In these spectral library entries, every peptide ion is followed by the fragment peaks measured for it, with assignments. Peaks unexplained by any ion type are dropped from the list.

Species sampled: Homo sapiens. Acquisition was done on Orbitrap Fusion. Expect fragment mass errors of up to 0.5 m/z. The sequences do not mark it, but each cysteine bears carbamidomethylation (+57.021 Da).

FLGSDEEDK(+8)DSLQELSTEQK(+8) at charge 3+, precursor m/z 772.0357
(233.20,100.0%) (a2)
(261.15,22.2%) (b2)
(265.17,10.7%) (y2-H2O)
(266.17,14.3%) (y2-NH3)
(283.19,17.3%) (y2)
(318.20,5.9%) (b3)
(394.28,9.9%) (y3-H2O)
(412.23,5.9%) (y3)
(513.32,10.7%) (y4)
(600.35,33.1%) (y5)
(601.28,11.9%) (y5 iso1)
(711.50,6.6%) (y12++)
(713.47,18.6%) (y6)
(714.40,6.8%) (y6 iso1)
(769.16,6.1%) (y13++)
(842.51,18.1%) (y7)
(843.43,7.6%) (y7 iso1)
(953.45,12.5%) (y8-NH3)
(954.42,7.8%) (y8-NH3 iso1)
(970.50,11.7%) (y8)
(999.18,5.2%) (y17++)
(1027.74,48.6%) (y18++)
(1083.68,11.4%) (y9)
(1170.61,10.5%) (y10)
(1171.62,7.3%) (y10 iso1)
(1285.65,14.5%) (y11)
(1286.62,9.6%) (y11 iso1)
Confidence: 99%